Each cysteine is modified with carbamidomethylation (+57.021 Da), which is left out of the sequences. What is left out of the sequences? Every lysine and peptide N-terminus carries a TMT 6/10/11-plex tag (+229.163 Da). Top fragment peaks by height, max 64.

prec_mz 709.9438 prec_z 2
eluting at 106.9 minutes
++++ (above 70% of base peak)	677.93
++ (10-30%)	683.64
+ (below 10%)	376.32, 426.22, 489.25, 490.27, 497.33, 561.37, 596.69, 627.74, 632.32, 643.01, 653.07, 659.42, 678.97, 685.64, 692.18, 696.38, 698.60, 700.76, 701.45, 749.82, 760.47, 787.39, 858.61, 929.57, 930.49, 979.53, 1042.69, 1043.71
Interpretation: M(ox)LAAQGLIK - fairly confident
PTMs: oxidation on M1; Precursor mass error: -0.1 ppm; Backbone bonds with an ion: 3 of 8; Protein's organism: Paratrimastix pyriformis; Observed mass: 1417.873 Da
Labelled peaks:
m/z 376.32: y1
m/z 659.42: y4
m/z 858.61: y6

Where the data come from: organism=Paratrimastix pyriformis. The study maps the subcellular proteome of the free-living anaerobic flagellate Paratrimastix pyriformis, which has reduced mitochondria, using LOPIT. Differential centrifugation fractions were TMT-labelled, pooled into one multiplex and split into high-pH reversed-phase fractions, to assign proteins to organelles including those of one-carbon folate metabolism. Experimental condition: material: cells; tmt channels: differential centrifugation subcellular fractions (LOPIT). Proteolysis was carried out with trypsin. These are CID spectra acquired on Orbitrap Fusion. Fragment tolerance: 0.5 m/z.